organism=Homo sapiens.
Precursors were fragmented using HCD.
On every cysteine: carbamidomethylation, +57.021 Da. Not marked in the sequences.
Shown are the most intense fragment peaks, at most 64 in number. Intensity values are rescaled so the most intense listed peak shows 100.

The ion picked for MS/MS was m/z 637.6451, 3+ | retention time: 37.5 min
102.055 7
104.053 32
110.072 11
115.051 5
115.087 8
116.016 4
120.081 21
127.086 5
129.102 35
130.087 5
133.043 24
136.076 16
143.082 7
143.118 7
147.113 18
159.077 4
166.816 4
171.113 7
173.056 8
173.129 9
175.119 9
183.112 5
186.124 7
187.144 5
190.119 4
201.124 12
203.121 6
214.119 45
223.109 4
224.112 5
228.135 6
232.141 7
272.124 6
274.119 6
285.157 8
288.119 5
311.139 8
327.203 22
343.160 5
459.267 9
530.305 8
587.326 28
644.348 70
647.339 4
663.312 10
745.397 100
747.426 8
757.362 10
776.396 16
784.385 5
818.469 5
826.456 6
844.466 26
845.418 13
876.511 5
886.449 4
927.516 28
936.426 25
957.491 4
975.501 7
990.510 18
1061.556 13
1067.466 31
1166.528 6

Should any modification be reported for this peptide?
Negative.

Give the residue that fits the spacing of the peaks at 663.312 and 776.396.
The difference is 113.084, which corresponds to leucine or isoleucine (L/I), residue mass 113.084.

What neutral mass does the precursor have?
1909.913 Da, the result of (m/z minus 1.00728) times 3.

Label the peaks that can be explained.
104.053 imm M
115.051 int(GG)
120.081 imm F
133.043 imm C(cam)
143.118 int(LG-CO)
159.077 int(TG)
171.113 int(LG)
173.129 int(VT-CO)
175.119 y1
183.112 int(VT-H2O)
201.124 int(VT)
228.135 int(NL)
232.141 y2
285.157 int(GNL)
459.267 y4
530.305 y5
587.326 y6
644.348 y7
663.312 b6
745.397 y8
776.396 b7
826.456 y9-H2O
844.466 y9
936.426 b8
957.491 y10-H2O
975.501 y10
1067.466 b9
1166.528 b10

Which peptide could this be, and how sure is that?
{"KFDTGNLCMVTGGANLGR": "almost certain"}

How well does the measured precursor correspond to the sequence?
Computed m/z 637.6452, giving -0.2 ppm error.

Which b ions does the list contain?
b6, b7, b8, b9 and b10.